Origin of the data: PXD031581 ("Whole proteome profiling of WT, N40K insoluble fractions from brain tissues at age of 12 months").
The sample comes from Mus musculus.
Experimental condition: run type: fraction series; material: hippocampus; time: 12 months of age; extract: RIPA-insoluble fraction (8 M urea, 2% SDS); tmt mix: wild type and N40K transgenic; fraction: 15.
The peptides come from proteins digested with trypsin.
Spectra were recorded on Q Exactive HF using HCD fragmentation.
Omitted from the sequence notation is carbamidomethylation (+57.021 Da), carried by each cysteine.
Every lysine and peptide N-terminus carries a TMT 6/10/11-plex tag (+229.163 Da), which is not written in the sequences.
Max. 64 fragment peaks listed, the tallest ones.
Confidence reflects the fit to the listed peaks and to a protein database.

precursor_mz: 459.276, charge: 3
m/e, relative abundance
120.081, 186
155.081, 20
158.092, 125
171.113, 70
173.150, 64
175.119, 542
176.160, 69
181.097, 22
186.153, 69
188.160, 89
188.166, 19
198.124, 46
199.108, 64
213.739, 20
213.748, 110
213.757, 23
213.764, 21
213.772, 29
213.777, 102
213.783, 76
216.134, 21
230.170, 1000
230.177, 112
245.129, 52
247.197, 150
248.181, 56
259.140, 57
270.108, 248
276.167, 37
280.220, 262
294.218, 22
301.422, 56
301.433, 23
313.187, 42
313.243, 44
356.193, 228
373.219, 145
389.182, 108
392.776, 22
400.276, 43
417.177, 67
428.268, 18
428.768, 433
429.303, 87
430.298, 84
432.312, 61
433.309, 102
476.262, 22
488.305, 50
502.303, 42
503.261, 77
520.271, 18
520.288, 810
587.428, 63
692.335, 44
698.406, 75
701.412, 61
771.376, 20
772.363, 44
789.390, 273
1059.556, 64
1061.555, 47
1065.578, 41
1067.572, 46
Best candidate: KPGDFPTR (prob. 0.99)
PTMs: only the fixed ones; Chemical formula: C57[13C]8H104N14[15N]2O16; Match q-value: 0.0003; Protein: Immunoglobulin-like domain-containing receptor 2 (Ildr2, B5TVM2); Protein positions: 649-656; Taxon: Mus musculus; Order taken from the database: G3-D4
Ions assigned: 120.081 immonium F; 155.081 int(PG); 158.092 y1-17; 171.113 int(PT-28); 175.119 y1; 181.097 int(PT-18); 199.108 int(PT); 230.170 cleaved tag; 245.129 int(FP); 259.140 y2-17; 270.108 int(PGD); 276.167 y2; 294.218 b1^2; 356.193 y3-17; 373.219 y3; 417.177 int(PGDF); 428.768 b4^2; 502.303 b5^2; 503.261 y4-17; 520.288 y4; 587.428 b1; 692.335 y6; 771.376 y7-18; 772.363 y7-17; 789.390 y7